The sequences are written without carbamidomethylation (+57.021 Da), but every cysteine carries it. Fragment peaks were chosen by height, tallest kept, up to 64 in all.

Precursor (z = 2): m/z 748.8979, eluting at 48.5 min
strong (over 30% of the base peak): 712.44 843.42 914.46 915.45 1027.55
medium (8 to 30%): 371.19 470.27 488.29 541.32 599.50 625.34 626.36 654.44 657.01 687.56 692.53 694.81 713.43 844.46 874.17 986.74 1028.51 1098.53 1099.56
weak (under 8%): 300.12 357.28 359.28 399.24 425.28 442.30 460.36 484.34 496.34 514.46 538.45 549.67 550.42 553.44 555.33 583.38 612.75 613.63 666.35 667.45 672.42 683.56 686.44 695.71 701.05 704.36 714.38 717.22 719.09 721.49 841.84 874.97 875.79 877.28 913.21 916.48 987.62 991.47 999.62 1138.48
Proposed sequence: LADVALAMSHEALR (confidence 99%)
Formula: C64H109N19O20S | Calculated monoisotopic mass: 1495.7817 Da | Precursor mass error: -0.3 ppm | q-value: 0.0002 | Protein match: Histidine ammonia-lyase (TCDM_05967, V5BD20) | Precursor neutral mass: 1495.781 Da | Order not shown by the fragments: A12-R14
Fragment matches:
- b3, 300.12
- y3, 359.28
- a4, 371.19
- b4, 399.24
- a5, 442.30
- b5, 470.27
- y4, 488.29
- a6, 555.33
- b6, 583.38
- y11^2, 599.50
- y5, 625.34
- y5+i, 626.36
- b7, 654.44
- y12^2, 657.01
- y13^2, 692.53
- y6, 712.44
- y6+i, 713.43
- y7, 843.42
- y7+i, 844.46
- y8, 914.46
- y8+i, 915.45
- b10-H2O, 991.47
- y9, 1027.55
- y9+i, 1028.51
- y10, 1098.53
- y10+i, 1099.56
- b11, 1138.48

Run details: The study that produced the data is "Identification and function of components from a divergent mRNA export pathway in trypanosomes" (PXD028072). The analysed material came from Trypanosoma cruzi Dm28c. Experimental condition: strain: Dm28c; genotype: wild type. The enzyme used for digestion was trypsin. The experiment used LTQ Orbitrap XL ETD as its mass spectrometer. Fragment tolerance: 0.5 m/z.